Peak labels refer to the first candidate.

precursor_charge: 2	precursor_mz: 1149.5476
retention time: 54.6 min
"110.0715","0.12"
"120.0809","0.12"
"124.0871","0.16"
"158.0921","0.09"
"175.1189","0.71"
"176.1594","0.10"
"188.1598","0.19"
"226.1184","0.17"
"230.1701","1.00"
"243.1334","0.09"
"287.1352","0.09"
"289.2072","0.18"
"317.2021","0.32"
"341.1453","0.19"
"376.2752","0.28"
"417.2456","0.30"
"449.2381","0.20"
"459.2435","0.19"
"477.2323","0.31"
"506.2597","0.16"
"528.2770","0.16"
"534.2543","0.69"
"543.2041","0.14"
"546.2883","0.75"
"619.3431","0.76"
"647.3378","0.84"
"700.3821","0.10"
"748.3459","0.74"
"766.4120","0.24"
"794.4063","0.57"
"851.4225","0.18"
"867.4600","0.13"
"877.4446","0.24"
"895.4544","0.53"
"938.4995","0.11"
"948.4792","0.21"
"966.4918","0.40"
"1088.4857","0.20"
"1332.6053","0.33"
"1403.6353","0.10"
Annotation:
tag ion: 230.1701
b4: 647.3378
a4: 619.3431
y4: 546.2883
y6: 748.3459
y1: 175.1189
b3: 534.2543
b5: 794.4063
b6: 895.4544
b7: 966.4918
y11: 1332.6053
b1: 317.2021
b2: 477.2323
y3: 417.2456
a5: 766.4120
b6-H2O: 877.4446
b7-H2O: 948.4792
a2: 449.2381
y9: 1088.4857
int PQD: 341.1453
a1: 289.2072
int PQ: 226.1184
a3: 506.2597
y4-H2O: 528.2770
int PQDSD: 543.2041
a6: 867.4600
imm(F): 120.0809
a7: 938.4995
y12: 1403.6353
y1-NH3: 158.0921
y2-NH3: 287.1352
int EL: 243.1334
Match: (+229.16)-SC(+57.02)GLFTAPFPQDSDELER - very strong, 99%
Protein: E3 ubiquitin-protein ligase HECTD1 (Hectd1, Q69ZR2)
Species: Mus musculus
Order not shown by the fragments: P8-F9, P10-D12, S13-D14, L16-E17

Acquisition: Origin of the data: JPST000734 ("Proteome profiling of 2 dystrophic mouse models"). Species: Mus musculus. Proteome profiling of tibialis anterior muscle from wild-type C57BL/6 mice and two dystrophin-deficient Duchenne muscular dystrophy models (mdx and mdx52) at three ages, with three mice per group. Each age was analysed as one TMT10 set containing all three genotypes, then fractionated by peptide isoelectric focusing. Conditions of this sample: strain: C57BL/6 background; material: tibialis anterior muscle; health: mixed: healthy and Duchenne muscular dystrophy models; time: 16 weeks of age; multiplexed genotypes: wild type, mdx, mdx52 (3 mice each); fraction: IEF fraction 14. Enzyme used for proteolysis: trypsin. Acquired on Q Exactive with HCD.